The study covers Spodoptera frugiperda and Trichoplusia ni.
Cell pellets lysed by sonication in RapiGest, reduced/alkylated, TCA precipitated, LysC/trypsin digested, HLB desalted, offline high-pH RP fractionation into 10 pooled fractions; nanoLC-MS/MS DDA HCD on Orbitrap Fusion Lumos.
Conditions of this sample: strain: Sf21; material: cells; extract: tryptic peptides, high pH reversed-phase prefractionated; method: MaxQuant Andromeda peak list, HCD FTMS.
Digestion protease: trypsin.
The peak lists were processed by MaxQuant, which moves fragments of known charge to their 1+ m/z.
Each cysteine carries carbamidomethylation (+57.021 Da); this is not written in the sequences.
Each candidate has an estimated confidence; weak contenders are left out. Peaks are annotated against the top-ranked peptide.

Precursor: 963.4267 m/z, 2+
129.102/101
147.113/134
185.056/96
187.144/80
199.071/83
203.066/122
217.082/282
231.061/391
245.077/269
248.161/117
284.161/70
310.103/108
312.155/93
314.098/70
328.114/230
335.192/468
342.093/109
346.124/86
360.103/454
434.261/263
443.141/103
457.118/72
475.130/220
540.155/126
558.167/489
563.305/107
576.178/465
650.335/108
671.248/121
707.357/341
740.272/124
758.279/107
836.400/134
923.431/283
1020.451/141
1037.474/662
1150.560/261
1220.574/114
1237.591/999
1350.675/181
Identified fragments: 129.102 [y1-H2O] | 147.113 [y1] | 199.071 [DT-H2O internal] | 203.066 [a2] | 217.082 [DT internal] | 231.061 [b2] | 245.077 [DE internal] | 248.161 [y2] | 328.114 [EDT-H2O internal] | 335.192 [y3] | 342.093 [b3-H2O] | 346.124 [EDT internal] | 360.103 [b3] | 434.261 [y4] | 457.118 [b4-H2O] | 475.130 [b4] | 558.167 [b5-H2O] | 563.305 [y5] | 576.178 [b5] | 650.335 [y6] | 671.248 [b6-H2O] | 707.357 [y7] | 758.279 [b7-H2O] | 836.400 [y8] | 923.431 [y9] | 1020.451 [y10-NH3] | 1037.474 [y10] | 1150.560 [y11] | 1220.574 [y12-NH3] | 1237.591 [y12] | 1350.675 [y13]
Matches:
1) DDEDTISINSEGSEVSTK [99%]
Mods: none; Chemical formula: C76H124N20O38; Calculated monoisotopic mass: 1924.8385 Da